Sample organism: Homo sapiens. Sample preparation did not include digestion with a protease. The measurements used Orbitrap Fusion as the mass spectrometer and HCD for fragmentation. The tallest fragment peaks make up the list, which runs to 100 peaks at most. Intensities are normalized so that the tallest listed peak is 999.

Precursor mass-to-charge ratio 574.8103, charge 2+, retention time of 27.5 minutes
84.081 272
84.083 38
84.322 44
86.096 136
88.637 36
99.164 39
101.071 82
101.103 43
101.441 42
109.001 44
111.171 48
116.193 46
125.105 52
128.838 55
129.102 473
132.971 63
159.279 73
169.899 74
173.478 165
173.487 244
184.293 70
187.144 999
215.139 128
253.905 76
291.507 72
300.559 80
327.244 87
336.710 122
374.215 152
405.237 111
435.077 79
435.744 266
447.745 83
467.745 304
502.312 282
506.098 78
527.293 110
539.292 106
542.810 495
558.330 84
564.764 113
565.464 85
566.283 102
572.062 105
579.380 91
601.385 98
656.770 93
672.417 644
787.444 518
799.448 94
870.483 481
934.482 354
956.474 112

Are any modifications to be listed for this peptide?
Yes. To be listed: oxidation on M3.

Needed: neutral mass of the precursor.
1147.606 Da, from (m/z − 1.00728) × 2.

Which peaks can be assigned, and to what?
{"374.22": "y3", "502.31": "y4", "672.42": "y6", "336.71": "y6^2+", "787.44": "y7", "934.48": "y8", "467.75": "y8^2+", "215.14": "b2", "870.48": "y8-CH4SO", "435.74": "y8-CH4SO^2+", "187.14": "a2", "542.81": "precursor-CH4SO^2+", "84.08": "imm. K-NH3", "86.10": "imm. L/I", "101.07": "imm. Q"}

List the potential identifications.
* TLM[Oxidation]DGLKQRA - firm

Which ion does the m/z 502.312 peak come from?
m/z 502.312 is labelled y4, which refers to the last 4 residues (KQRA), charge 1+.

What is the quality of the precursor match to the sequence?
Error +3.6 ppm vs. calculated m/z 574.8082.

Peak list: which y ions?
y3, y4, y6, y7 and y8.